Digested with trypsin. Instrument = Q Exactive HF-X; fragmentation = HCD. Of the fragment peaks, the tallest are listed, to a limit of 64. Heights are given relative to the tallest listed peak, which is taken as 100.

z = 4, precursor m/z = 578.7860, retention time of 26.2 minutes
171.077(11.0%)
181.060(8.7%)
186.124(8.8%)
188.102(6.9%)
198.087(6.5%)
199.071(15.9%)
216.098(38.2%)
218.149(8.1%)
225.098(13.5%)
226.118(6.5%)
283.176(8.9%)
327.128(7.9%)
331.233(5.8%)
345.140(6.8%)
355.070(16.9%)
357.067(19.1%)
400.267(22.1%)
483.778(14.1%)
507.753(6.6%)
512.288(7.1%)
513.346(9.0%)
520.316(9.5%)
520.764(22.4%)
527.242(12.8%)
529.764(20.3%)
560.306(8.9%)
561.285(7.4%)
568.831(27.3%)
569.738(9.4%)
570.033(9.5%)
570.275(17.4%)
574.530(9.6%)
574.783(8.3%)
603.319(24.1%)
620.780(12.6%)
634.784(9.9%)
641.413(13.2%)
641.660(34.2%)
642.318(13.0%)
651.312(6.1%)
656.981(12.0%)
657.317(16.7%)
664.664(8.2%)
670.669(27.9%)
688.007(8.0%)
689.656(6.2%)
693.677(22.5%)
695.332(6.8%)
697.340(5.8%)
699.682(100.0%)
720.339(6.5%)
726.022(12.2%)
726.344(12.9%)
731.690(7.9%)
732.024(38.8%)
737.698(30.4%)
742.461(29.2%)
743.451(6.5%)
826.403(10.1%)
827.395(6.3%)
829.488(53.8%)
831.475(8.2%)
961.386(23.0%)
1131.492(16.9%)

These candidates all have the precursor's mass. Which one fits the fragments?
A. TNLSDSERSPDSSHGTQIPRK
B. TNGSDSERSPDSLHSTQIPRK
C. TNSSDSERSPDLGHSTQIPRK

C

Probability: 99%
Identified fragments:
400.267: y(3)
513.346: y(4)
641.413: y(5)
742.461: y(6)
829.488: y(7)
483.778: y(8)^2
512.288: y(9)^2
568.831: y(10)^2
603.319: y(16)^3
641.660: y(17)^3
670.669: y(18)^3
699.682: y(19)^3
737.698: y(20)^3
216.098: b(2)
198.087: b(2)-H2O
199.071: b(2)-NH3
188.102: a(2)
574.530: parent-NH3^4
225.098: internal HS
574.783: parent-NH3^4 isotope